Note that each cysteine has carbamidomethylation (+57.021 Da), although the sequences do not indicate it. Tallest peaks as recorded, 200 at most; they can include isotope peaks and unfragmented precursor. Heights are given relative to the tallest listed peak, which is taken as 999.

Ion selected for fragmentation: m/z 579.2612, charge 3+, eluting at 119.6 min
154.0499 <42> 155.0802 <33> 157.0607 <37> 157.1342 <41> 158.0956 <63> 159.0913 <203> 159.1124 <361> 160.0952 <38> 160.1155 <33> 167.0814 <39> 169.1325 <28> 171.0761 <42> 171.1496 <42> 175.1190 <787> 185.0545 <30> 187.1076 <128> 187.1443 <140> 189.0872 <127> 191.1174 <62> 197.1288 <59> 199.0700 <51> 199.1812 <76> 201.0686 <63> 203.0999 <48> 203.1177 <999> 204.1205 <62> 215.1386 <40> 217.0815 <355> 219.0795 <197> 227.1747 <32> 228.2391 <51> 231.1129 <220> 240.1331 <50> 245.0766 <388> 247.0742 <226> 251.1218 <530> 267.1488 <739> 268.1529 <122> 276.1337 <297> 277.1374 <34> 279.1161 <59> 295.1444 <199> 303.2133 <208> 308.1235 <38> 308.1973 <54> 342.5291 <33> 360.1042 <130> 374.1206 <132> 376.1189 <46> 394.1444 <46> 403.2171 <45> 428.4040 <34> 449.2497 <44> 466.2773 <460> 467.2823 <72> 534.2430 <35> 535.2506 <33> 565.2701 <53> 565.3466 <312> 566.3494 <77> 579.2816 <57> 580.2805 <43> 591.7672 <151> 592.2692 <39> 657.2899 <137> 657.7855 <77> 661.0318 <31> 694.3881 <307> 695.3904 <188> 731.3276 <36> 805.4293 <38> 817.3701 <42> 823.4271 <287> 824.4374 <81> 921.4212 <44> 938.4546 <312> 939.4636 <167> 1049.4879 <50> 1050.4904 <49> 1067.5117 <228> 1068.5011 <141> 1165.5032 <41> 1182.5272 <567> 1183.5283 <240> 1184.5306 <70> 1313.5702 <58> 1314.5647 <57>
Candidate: GAFFMDEDEEVYKR
Match probability: 0.99
Molecular formula: C77H110N18O26S
Precursor mass error: +3.4 ppm
Bonds covered: 11 of 13
Order not shown by the fragments: G1-F3
Fragment assignments: y1 at 175.1190, b3 at 276.1337, b3+i at 277.1374, y2 at 303.2133, DED internal at 360.1042, EDE internal at 374.1206, MDE internal at 376.1189, FMD internal at 394.1444, y6-H2O²⁺ at 403.2171, y3-NH3 at 449.2497, y3 at 466.2773, y3+i at 467.2823, y4 at 565.3466, y4+i at 566.3494, y9²⁺ at 591.7672, y9²⁺+i at 592.2692, y10²⁺ at 657.2899, y10²⁺+i at 657.7855, y5 at 694.3881, y5+i at 695.3904, y6-H2O at 805.4293, y6 at 823.4271, y6+i at 824.4374, y7-NH3 at 921.4212, y7 at 938.4546, y7+i at 939.4636, y8-H2O at 1049.4879, y8-H2O+i at 1050.4904, y8 at 1067.5117, y9-NH3 at 1165.5032, y9 at 1182.5272, y9+i at 1183.5283, y9+2i at 1184.5306, y10 at 1313.5702, y10+i at 1314.5647

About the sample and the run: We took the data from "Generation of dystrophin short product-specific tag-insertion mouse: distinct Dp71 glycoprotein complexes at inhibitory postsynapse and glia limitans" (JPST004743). Material from Mus musculus was analysed. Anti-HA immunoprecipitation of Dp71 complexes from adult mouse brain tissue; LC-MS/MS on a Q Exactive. Proteins were cut into peptides with trypsin. MS2 spectra: HCD, acquired on Q Exactive.